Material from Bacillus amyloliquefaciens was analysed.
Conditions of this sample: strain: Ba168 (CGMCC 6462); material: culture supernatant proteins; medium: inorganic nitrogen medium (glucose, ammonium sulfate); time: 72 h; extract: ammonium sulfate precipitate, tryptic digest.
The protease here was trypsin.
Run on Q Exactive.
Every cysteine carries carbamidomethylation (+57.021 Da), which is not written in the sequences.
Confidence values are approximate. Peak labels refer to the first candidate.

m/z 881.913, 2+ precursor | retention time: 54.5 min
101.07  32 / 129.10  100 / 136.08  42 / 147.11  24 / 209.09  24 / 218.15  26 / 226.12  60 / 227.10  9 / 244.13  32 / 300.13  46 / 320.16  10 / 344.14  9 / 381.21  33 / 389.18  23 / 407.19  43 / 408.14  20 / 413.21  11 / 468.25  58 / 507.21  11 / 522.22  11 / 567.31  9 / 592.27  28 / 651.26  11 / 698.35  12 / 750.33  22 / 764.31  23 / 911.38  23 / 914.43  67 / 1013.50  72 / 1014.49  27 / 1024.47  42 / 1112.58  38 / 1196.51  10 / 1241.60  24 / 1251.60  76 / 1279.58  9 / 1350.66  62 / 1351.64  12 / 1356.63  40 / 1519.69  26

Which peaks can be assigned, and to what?
mz,ion
147.11,y1
218.15,y2
381.21,y3
468.25,y4
567.31,y5
698.35,y6
914.43,y8
1013.50,y9
1112.58,y10
1241.60,y11
1356.63,y12
1519.69,y13
244.13,b2
407.19,b3
522.22,b4
651.26,b5
750.33,b6
1196.51,b10
129.10,y1-H2O
226.12,b2-H2O
227.10,b2-NH3
389.18,b3-H2O
344.14,DEV internal
408.14,YDE internal
136.08,imm. Y

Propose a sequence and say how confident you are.
DKYDEVVSEMVSYAK
Confidence: high

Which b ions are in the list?
b2, b3, b4, b5, b6 and b10.